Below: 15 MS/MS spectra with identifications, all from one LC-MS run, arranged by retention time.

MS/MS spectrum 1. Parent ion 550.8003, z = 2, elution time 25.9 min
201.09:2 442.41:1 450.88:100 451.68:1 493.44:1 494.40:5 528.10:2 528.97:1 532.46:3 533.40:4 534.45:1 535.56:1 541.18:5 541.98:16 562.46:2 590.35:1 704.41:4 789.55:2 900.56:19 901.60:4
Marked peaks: b2 = 201.09 | y8++ = 450.88 | precursor-H2O++ = 541.98 | y6 = 704.41 | y8 = 900.56 | y8 isotope = 901.60
Leading candidate: ISPVNSQIDK (confidence 0.90)
Formula: C47H81N13O17
Intensity explained: 82%
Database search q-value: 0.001
From protein: Zinc-ribbon domain-containing protein (SAMN02745229_00565, A0A1M5TEX6)

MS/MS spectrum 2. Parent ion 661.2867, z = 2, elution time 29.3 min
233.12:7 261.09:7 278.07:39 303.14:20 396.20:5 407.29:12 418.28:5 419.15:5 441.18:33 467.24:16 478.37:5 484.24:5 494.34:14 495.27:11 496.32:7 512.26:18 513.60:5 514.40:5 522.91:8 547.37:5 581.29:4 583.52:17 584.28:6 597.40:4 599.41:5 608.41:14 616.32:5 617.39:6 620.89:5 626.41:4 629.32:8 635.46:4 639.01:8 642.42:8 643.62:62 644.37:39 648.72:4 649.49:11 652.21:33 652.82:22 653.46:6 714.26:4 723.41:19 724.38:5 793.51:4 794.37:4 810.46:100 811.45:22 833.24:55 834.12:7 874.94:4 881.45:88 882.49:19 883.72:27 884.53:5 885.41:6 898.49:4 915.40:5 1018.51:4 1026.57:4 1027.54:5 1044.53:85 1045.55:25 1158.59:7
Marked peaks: b2-NH3 = 261.09 | b2 = 278.07 | y3 = 407.29 | b3 = 441.18 | a4 = 484.24 | y4 = 494.34 | b4 = 512.26 | y9++ = 522.91 | b5-H2O = 581.29 | b5 = 599.41 | y5 = 608.41 | precursor-H2O++ = 652.21 | b6 = 714.26 | y6 = 723.41 | y6 isotope = 724.38 | y7 = 810.46 | y7 isotope = 811.45 | y8 = 881.45 | y8 isotope = 882.49 | b8-NH3 = 898.49 | b8 = 915.40 | y9-H2O = 1026.57 | y9-NH3 = 1027.54 | y9 = 1044.53 | y9 isotope = 1045.55
Leading candidate: YNYASDNSPYK (confidence 0.99)
Formula: C59H80N14O21
Intensity explained: 57%
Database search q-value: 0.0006
From protein: DUF4178 domain-containing protein (SAMN02745229_02413, A0A1M5ZMT1)

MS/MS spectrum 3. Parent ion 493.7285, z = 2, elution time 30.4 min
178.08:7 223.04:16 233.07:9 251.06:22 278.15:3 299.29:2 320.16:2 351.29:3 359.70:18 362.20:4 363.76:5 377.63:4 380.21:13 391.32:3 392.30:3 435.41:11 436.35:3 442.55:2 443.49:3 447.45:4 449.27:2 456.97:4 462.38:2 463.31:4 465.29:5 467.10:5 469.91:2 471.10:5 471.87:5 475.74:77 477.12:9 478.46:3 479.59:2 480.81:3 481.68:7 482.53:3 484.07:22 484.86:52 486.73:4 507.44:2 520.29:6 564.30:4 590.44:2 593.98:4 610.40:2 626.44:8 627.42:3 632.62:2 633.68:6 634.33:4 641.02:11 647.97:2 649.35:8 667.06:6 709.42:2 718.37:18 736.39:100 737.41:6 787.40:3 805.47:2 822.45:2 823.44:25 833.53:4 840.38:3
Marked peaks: a2 = 223.04 | b2-H2O = 233.07 | b2 = 251.06 | y2 = 278.15 | b3-H2O = 320.16 | y6-H2O++ = 359.70 | y3 = 391.32 | b4-H2O = 449.27 | b4 = 467.10 | precursor-H2O++ = 484.86 | y4 = 520.29 | y5 = 649.35 | b6 = 709.42 | y6-H2O = 718.37 | y6 = 736.39 | y6 isotope = 737.41 | y7-H2O = 805.47 | b7-H2O = 822.45 | y7 = 823.44 | b7 = 840.38
Leading candidate: YSSEELMK (confidence 0.99)
Formula: C42H67N9O16S
Intensity explained: 52%
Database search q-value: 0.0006
From protein: Glycosyltransferase involved in cell wall bisynthesis (SAMN02745229_01339, A0A1M5XWH5)

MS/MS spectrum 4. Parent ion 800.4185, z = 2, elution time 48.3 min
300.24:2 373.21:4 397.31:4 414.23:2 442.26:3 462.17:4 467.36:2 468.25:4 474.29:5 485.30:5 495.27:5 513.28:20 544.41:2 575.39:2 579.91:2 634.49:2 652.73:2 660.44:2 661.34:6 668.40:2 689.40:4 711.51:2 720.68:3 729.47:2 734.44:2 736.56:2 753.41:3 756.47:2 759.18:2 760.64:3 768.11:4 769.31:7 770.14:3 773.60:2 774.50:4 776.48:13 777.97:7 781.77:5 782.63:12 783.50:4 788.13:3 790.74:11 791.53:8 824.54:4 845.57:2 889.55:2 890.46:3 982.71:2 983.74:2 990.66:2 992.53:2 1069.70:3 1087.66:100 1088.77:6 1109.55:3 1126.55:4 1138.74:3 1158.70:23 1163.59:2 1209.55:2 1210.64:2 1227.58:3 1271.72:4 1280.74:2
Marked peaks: b5 = 442.26 | y4 = 462.17 | a6 = 485.30 | b6-H2O = 495.27 | b6 = 513.28 | y10++ = 544.41 | y5 = 575.39 | y11++ = 579.91 | y6 = 689.40 | b8 = 711.51 | y7 = 776.48 | b9 = 824.54 | y10-H2O = 1069.70 | y10 = 1087.66 | y10 isotope = 1088.77 | b12 = 1138.74 | y11 = 1158.70 | y12 = 1271.72
Leading candidate: AAGELAPTLSNISAER (confidence 0.99)
Formula: C67H114N20O25
Intensity explained: 57%
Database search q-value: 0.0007
From protein: tRNA nucleotidyltransferase (CCA-adding enzyme) (SAMN02745229_02832, A0A1M5ZZ30)

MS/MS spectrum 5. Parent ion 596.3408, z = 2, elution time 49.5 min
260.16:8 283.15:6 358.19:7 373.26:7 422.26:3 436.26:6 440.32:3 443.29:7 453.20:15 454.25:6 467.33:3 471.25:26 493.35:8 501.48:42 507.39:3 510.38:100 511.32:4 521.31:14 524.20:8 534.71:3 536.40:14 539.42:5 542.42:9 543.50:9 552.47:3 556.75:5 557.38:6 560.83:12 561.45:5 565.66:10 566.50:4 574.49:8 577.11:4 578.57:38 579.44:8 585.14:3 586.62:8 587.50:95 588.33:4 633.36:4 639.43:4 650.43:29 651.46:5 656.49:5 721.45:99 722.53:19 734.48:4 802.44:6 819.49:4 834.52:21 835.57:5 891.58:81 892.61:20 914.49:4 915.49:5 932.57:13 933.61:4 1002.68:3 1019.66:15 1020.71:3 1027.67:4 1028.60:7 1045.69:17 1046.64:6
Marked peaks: y2 = 260.16 | b3-H2O = 283.15 | b4 = 358.19 | y3 = 373.26 | a5 = 443.29 | b5-H2O = 453.20 | b5 = 471.25 | y9++ = 510.38 | y4 = 536.40 | b6 = 542.42 | y10++ = 560.83 | precursor-H2O++ = 587.50 | y5-NH3 = 633.36 | b7-NH3 = 639.43 | y5 = 650.43 | y5 isotope = 651.46 | b7 = 656.49 | y6 = 721.45 | y6 isotope = 722.53 | b8-NH3 = 802.44 | b8 = 819.49 | y7 = 834.52 | y7 isotope = 835.57 | y8 = 891.58 | y8 isotope = 892.61 | b9-H2O = 914.49 | b9-NH3 = 915.49 | b9 = 932.57 | b9 isotope = 933.61 | y9-NH3 = 1002.68 | y9 = 1019.66 | y9 isotope = 1020.71 | b10-H2O = 1027.67 | b10-NH3 = 1028.60 | b10 = 1045.69 | b10 isotope = 1046.64
Leading candidate: ATQGLANYILK (confidence 0.99)
Formula: C54H90N14O16
Intensity explained: 75%
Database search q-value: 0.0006
From protein: Phosphoglucomutase (SAMN02745229_04039, A0A1M6G7G0)

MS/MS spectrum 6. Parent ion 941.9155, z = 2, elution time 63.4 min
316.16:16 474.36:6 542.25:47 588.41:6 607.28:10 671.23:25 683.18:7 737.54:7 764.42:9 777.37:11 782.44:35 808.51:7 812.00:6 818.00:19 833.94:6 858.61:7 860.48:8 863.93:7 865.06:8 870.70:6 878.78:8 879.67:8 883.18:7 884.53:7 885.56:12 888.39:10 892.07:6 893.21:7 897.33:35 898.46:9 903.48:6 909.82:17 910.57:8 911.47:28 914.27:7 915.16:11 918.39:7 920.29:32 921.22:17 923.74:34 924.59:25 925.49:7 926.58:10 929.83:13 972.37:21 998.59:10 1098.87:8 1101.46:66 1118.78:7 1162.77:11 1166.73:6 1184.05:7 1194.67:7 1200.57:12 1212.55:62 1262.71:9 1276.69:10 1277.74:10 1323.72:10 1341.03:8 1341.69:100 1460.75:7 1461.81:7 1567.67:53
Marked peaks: y3 = 316.16 | y5 = 542.25 | y6 = 671.23 | b6 = 683.18 | b7-H2O = 764.42 | b7 = 782.44 | y8 = 885.56 | b8 = 911.47 | y9 = 972.37 | b9 = 998.59 | y10 = 1101.46 | b11-H2O = 1194.67 | y11 = 1200.57 | b11 = 1212.55 | b12-H2O = 1323.72 | b12 = 1341.69 | b14 = 1567.67
Leading candidate: FYSGDLVESDVEPEPEA (confidence 0.90)
Formula: C83H119N17O33
Intensity explained: 51%
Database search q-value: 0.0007
From protein: Dynamin family protein (SAMN02745229_01128, A0A1M5WQX2)

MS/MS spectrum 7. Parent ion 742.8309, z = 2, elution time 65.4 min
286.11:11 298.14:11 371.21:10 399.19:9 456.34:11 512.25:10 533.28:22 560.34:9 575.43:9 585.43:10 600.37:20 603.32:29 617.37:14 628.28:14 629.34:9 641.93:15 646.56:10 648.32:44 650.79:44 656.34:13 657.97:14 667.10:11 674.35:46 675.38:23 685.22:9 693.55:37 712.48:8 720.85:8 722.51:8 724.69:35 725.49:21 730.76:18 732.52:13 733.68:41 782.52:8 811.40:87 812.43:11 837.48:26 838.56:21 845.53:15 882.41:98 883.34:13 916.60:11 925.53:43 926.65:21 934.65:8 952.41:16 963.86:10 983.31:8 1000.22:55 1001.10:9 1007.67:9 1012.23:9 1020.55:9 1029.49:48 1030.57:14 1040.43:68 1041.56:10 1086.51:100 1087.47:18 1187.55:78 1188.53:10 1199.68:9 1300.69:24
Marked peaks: b3 = 286.11 | a4 = 371.21 | b4 = 399.19 | b5 = 456.34 | y5 = 533.28 | a6 = 575.43 | b6-H2O = 585.43 | y11++ = 600.37 | b6 = 603.32 | y6 = 648.32 | b7-H2O = 656.34 | y12++ = 657.97 | b7 = 674.35 | b7 isotope = 675.38 | precursor-H2O++ = 733.68 | y7 = 811.40 | y7 isotope = 812.43 | b8 = 837.48 | y8 = 882.41 | y8 isotope = 883.34 | b9-H2O = 934.65 | b9 = 952.41 | y9 = 1029.49 | y9 isotope = 1030.57 | y10 = 1086.51 | y10 isotope = 1087.47 | y11 = 1199.68
Leading candidate: GLDIGFAYDGDADR (confidence 0.90)
Formula: C64H93N17O24
Intensity explained: 51%
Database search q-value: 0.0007

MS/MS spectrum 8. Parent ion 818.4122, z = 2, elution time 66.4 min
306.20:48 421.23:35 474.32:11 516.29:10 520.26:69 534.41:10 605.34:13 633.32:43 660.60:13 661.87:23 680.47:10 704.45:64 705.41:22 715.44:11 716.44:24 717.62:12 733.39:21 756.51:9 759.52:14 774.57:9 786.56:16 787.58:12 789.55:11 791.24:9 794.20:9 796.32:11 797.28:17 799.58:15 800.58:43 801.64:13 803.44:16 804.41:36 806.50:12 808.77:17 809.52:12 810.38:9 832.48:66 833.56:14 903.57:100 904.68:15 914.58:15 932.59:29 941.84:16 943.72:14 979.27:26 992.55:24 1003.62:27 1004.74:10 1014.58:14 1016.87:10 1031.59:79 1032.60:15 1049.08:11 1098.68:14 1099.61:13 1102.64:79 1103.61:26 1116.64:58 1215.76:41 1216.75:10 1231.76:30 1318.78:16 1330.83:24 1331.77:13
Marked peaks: y2 = 306.20 | y3 = 421.23 | b5-H2O = 516.29 | y4 = 520.26 | b5 = 534.41 | b6 = 605.34 | y5 = 633.32 | y6 = 704.45 | y6 isotope = 705.41 | b7-H2O = 715.44 | y13++ or b7-NH3 = 716.44 | b7 = 733.39 | b8 = 804.41 | precursor-H2O++ = 809.52 | y7 = 832.48 | y7 isotope = 833.56 | y8 = 903.57 | y8 isotope = 904.68 | b9-H2O = 914.58 | b9 = 932.59 | b10 = 1003.62 | b10 isotope = 1004.74 | y9-NH3 = 1014.58 | y9 = 1031.59 | y9 isotope = 1032.60 | b11-H2O = 1098.68 | y10 = 1102.64 | y10 isotope = 1103.61 | b11 = 1116.64 | b12 = 1215.76 | b12 isotope = 1216.75 | y11 = 1231.76 | y12 = 1318.78 | b13 = 1330.83 | b13 isotope = 1331.77
Leading candidate: FGLSEAQAQAIVDMR (confidence 0.99)
Formula: C70H114N20O23S
Intensity explained: 72%
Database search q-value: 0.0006
From protein: DNA gyrase subunit A (gyrA, A0A1M6C5E6)

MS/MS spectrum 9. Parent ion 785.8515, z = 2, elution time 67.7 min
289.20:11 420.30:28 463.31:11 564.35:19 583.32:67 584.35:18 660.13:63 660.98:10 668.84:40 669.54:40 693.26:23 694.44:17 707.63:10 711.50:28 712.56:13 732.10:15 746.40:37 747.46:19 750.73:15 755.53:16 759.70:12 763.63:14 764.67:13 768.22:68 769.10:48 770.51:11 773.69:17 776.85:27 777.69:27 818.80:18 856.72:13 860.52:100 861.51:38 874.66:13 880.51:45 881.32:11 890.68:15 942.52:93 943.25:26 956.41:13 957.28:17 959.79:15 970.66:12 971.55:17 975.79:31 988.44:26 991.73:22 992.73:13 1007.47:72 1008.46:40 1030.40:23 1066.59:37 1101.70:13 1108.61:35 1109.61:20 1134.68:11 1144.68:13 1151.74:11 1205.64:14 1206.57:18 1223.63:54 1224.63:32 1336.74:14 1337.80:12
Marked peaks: y2 = 289.20 | y3 = 420.30 | b4 = 463.31 | b5 = 564.35 | y4 = 583.32 | y4 isotope = 584.35 | y10++ = 668.84 | b6 = 711.50 | b6 isotope = 712.56 | y5 = 746.40 | y5 isotope = 747.46 | precursor-H2O++ = 776.85 | y6 = 860.52 | y6 isotope = 861.51 | b8-NH3 = 971.55 | b8 = 988.44 | y7 = 1007.47 | y7 isotope = 1008.46 | y8 = 1108.61 | y8 isotope = 1109.61 | b9 = 1151.74 | y9-H2O = 1205.64 | y9-NH3 = 1206.57 | y9 = 1223.63 | y9 isotope = 1224.63 | y10 = 1336.74 | y10 isotope = 1337.80
Leading candidate: AYLDTFNYYMNR (confidence 0.99)
Formula: C72H99N17O21S
Intensity explained: 48%
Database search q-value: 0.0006
From protein: DUF5722 domain-containing protein (SAMN02745229_03740, A0A1M6EJ03)

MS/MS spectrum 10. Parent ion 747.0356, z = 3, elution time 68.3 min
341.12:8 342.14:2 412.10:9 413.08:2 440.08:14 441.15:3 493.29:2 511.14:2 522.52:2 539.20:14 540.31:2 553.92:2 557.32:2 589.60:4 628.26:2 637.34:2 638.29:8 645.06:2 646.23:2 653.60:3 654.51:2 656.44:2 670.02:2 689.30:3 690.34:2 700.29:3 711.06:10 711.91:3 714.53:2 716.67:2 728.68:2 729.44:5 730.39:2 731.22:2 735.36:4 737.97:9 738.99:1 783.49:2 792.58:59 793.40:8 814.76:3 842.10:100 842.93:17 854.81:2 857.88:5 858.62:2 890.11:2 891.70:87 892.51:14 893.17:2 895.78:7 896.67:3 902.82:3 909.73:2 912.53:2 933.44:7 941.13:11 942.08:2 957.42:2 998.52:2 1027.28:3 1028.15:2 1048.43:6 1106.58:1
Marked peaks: b4-H2O = 341.12 | b5-H2O = 440.08 | b5-H2O isotope = 441.15 | b6-H2O = 539.20 | b6-H2O isotope = 540.31 | b6 = 557.32 | y10++ = 589.60 | b7-H2O = 638.29 | y11++ = 653.60 | y12++ = 711.06 | y13++ = 792.58 | y14++ = 842.10 | y15++ = 891.70 | y16++ = 941.13 | y18++ = 1027.28
Leading candidate: EGGDVVVYDQAPEVMEVFKK (confidence 0.99)
Formula: C100H155N23O33S
Intensity explained: 66%
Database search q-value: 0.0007
From protein: tetrahydrofolate synthase (SAMN02745229_01951, A0A1M5Z306)

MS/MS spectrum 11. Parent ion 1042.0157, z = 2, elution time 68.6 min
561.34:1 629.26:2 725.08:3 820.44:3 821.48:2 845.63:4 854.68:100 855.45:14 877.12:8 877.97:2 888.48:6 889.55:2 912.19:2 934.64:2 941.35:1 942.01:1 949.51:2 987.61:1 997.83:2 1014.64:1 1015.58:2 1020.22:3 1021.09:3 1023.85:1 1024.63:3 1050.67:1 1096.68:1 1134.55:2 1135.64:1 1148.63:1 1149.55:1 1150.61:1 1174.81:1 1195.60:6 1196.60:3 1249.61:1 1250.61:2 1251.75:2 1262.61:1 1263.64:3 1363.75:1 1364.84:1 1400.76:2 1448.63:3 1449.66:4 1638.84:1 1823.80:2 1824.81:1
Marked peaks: y5 = 561.34 | b7 = 820.44 | b7 isotope = 821.48 | y15-H2O++ = 845.63 | y15++ = 854.68 | y8 = 888.48 | y8 isotope = 889.55 | y16++ = 912.19 | b8 = 949.51 | b10 = 1195.60 | b10 isotope = 1196.60 | y11 = 1263.64 | b16 = 1823.80 | b16 isotope = 1824.81
Leading candidate: FLDPPLHEFVPTEDADIK (confidence 0.90)
Formula: C97H143N21O30
Intensity explained: 64%
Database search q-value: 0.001
From protein: Pyruvate, phosphate dikinase (SAMN02745229_00955, A0A1M5W8Z3)

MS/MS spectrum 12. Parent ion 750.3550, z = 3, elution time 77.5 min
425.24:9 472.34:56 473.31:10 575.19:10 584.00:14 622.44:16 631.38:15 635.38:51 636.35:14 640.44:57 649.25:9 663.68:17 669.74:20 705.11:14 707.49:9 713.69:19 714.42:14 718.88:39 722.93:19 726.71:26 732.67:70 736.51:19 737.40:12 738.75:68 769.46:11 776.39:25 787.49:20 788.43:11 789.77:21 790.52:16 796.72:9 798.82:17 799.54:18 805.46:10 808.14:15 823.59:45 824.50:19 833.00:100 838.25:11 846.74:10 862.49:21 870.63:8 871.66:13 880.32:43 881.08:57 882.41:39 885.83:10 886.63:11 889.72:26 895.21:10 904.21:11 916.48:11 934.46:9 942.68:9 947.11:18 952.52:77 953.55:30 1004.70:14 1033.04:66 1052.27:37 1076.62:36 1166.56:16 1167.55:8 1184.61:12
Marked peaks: b4-H2O = 425.24 | y4 = 472.34 | y4 isotope = 473.31 | y10++ or b10-H2O++ = 584.00 | y5 = 635.38 | y5 isotope = 636.35 | b11-H2O++ or b6-H2O = 640.44 | y12++ = 722.93 | y6 = 736.51 | b7-H2O or y13-H2O++ = 787.49 | y13++ = 796.72 | b7 = 805.46 | b14++ = 808.14 | y7 = 823.59 | y7 isotope = 824.50 | b15++ = 889.72 | y15++ = 904.21 | y8-H2O = 934.46 | y8 = 952.52 | y8 isotope = 953.55 | b18++ = 1052.27 | y10 or b10-H2O = 1166.56 | b10 = 1184.61
Leading candidate: EEALNTFYDTIESTYPDIK (confidence 0.99)
Formula: C101H149N21O37
Intensity explained: 38%
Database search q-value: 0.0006
From protein: Multiple sugar transport system substrate-binding protein (SAMN02745229_02958, A0A1M6AGV5)

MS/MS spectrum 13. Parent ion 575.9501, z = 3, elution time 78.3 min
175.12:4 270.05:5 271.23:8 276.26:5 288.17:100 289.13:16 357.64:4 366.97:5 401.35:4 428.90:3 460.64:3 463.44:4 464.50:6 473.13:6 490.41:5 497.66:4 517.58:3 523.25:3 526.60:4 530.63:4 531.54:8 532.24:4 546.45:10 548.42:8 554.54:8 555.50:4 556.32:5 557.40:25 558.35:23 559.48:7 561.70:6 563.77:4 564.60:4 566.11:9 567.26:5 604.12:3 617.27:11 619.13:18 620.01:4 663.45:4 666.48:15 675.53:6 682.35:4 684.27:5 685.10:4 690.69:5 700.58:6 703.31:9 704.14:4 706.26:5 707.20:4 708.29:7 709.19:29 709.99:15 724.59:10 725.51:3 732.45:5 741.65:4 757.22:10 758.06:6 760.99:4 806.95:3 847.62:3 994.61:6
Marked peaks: y1 = 175.12 | b10++ = 554.54 | y5 or b11++ = 619.13 | y13-H2O++ = 724.59
Leading candidate: FLAETLGDFLEEDAR (confidence 0.90)
Formula: C77H116N18O27
Intensity explained: 7%
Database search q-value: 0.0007
From protein: Histidine--tRNA ligase (SAMN02745229_01537, A0A1M5YJ77)

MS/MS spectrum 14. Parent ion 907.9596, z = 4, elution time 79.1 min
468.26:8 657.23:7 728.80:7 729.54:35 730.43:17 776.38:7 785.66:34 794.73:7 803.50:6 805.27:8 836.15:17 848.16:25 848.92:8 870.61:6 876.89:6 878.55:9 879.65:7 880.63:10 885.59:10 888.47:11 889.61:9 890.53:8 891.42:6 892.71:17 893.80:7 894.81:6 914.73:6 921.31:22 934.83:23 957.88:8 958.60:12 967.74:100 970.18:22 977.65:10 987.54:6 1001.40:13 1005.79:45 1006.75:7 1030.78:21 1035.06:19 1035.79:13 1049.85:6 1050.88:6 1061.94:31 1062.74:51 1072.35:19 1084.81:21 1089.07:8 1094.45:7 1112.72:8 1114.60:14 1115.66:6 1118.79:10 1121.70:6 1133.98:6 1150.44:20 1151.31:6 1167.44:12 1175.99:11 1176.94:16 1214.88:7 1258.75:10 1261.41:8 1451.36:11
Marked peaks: y7 = 729.54 | y7 isotope = 730.43 | y15++ = 785.66 | y16++ = 836.15 | b8 = 888.47 | y17++ = 892.71 | y18++ = 921.31 | y19++ = 977.65 | b9 = 1001.40 | b19++ = 1030.78 | y20++ = 1035.06 | y21++ = 1084.81 | b10 = 1114.60 | b10 isotope = 1115.66 | y22++ = 1150.44 | y33+++ = 1176.94 | y23++ = 1214.88
Leading candidate: TNEEAEDVIISEMVDIGLTGAQIEDKVPLTAAEK (confidence 0.90)
Formula: C155H258N38O59S
Intensity explained: 32%
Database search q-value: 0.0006
From protein: Ribosomal protein L11 methyltransferase (prmA, A0A1M5Z904)

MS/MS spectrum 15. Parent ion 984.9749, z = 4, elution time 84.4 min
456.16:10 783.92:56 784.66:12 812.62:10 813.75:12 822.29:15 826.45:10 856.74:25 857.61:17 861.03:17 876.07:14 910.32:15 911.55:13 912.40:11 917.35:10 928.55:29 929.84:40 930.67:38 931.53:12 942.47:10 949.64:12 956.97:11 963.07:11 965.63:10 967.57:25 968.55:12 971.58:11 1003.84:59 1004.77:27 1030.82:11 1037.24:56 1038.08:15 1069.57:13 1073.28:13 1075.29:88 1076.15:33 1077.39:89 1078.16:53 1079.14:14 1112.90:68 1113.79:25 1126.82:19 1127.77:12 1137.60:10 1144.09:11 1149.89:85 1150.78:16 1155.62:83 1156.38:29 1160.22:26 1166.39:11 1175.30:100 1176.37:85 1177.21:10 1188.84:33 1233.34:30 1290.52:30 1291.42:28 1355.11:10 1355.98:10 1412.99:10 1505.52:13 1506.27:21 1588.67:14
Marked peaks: b5-H2O = 456.16 | y20+++ = 783.92 | y21+++ = 822.29 | y15++ = 856.74 | b9 = 928.55 | b10-H2O = 967.57 | b10-H2O isotope = 968.55 | y17++ or y26+++ = 1003.84 | y27+++ = 1037.24 | y28+++ = 1075.29 | y18++ = 1077.39 | y29+++ = 1112.90 | y19++ = 1126.82 | y30+++ = 1155.62 | y20++ = 1175.30 | y22++ = 1290.52 | y23++ = 1355.11 | y26++ = 1505.52 | b15 = 1588.67
Leading candidate: DGTTVQLNVGEDEDDPVFFFSDLLIHLAAEQMDKK (confidence 0.90)
Formula: C174H266N42O60S
Intensity explained: 46%
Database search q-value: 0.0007
From protein: M18 family aminopeptidase (SAMN02745229_02352, A0A1M5ZKM1)

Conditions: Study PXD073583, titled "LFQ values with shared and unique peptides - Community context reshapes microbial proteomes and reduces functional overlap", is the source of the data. Sample details: medium: YCFA medium. Protease used: trypsin. Fragment ions were generated by CID. Expect fragment mass errors of up to 0.5 m/z.